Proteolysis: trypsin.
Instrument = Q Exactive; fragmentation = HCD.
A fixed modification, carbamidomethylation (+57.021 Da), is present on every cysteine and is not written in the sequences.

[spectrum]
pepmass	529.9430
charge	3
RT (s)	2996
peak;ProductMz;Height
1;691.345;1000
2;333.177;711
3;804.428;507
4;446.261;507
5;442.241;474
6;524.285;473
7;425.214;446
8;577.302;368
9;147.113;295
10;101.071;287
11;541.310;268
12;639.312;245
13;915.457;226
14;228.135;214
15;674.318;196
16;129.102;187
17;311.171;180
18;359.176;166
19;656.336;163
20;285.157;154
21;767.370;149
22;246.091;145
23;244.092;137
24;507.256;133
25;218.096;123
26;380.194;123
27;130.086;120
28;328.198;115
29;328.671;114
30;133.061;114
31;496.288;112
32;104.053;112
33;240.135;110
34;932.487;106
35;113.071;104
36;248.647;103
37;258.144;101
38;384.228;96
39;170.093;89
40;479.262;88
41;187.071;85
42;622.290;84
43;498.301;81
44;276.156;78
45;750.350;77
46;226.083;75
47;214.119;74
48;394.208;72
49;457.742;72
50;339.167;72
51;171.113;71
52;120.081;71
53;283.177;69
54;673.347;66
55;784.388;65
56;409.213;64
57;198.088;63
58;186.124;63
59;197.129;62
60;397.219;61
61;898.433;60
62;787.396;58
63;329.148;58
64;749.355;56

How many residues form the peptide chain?
Its length is 14 residues.

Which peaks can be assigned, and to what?
147.113 is y1 +K, 276.156 is y2 +E, 333.177 is y3 +G, 446.261 is y4 +L, 577.302 is y5 +M, 691.345 is y6 +N, 804.428 is y7 +L, 932.487 is y8 +Q, 328.198 is b3 +R[Deamidated]GL, 442.241 is b4 +N, 541.310 is b5 +V, 656.336 is b6 +D, 328.671 is b6++, 784.388 is b7 +Q, 129.102 is y1-H2O, 130.086 is y1-NH3, 258.144 is y2-H2O, 674.318 is y6-NH3, 787.396 is y7-NH3, 394.208 is y7-NH3++, 915.457 is y8-NH3, 457.742 is y8-H2O++, 198.088 is b2-NH3, 311.171 is b3-NH3, 425.214 is b4-NH3, 524.285 is b5-NH3, 639.312 is b6-NH3, 767.370 is b7-NH3, 171.113 is int GL, 186.124 is int NV-CO, 187.071 is int GE, 214.119 is int NV, 218.096 is int NM-CO, 228.135 is int LN, 244.092 is int DQ, 246.091 is int NM, 285.157 is int GLN, 329.148 is int NVD, 359.176 is int LNM, 101.071 is imm. Q, 104.053 is imm. M

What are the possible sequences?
{"R[Deamidated]GLNVDQLNMLGEK": "probable"}

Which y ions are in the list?
y1, y2, y3, y4, y5, y6, y7 and y8.

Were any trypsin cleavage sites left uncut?
No.